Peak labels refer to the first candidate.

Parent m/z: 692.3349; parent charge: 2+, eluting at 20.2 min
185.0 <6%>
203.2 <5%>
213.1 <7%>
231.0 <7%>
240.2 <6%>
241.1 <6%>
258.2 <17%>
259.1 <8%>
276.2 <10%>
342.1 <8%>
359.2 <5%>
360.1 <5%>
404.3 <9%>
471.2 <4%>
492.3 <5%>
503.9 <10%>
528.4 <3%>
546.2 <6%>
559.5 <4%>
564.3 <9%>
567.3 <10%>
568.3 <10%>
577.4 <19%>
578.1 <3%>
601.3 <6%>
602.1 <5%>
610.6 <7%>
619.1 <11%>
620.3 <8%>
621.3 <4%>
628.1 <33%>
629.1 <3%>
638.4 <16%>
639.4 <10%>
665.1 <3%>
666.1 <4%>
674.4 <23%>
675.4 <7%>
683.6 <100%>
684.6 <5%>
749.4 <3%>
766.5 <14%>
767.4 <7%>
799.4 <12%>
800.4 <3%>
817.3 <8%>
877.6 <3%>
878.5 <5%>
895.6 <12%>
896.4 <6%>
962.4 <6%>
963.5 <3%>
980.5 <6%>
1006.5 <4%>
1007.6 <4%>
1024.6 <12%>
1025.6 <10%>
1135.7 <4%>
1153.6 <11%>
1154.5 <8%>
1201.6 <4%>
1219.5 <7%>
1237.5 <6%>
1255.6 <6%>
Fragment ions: 276.2 = y2, 404.3 = y3, 567.3 = y4, 638.4 = y5, 766.5 = y6, 895.6 = y7, 1024.6 = y8, 1153.6 = y9, 577.4 = y9^2+, 628.1 = y10^2+, 231.0 = b2, 360.1 = b3, 817.3 = b7, 980.5 = b8, 1237.5 = b10, 258.2 = y2-H2O, 749.4 = y6-NH3, 877.6 = y7-H2O, 878.5 = y7-NH3, 1006.5 = y8-H2O, 503.9 = y8-H2O^2+, 1135.7 = y9-H2O, 568.3 = y9-H2O^2+, 213.1 = b2-H2O, 342.1 = b3-H2O, 471.2 = b4-H2O, 799.4 = b7-H2O, 962.4 = b8-H2O, 1219.5 = b10-H2O, 203.2 = a2, 683.6 = prec-H2O^2+, 767.4 = y6 M+1, 896.4 = y7 M+1, 1025.6 = y8 M+1, 1154.5 = y9 M+1
Likeliest peptide: ETEEEKAYKEK [high, 99%]
PTMs: none
Molecular formula: C59H94N14O24
Monoisotopic mass: 1382.6565 Da
Mass error: -0.9 ppm
Bond coverage: 10 of 10
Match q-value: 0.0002
Measured neutral mass: 1382.655 Da
Order not shown by the fragments: none

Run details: Conditions of this sample: organism: enrichment culture (Acetobacterium wieringae and Comamonas sp.); material: cells; medium: H2/bicarbonate minimal medium; treatment: no isoprene; time: 10 days. Peptides were generated by digestion with trypsin. Acquisition details: instrument Orbitrap Fusion Lumos, fragmentation HCD. Low-resolution MS/MS; allow 0.5 m/z on fragment masses.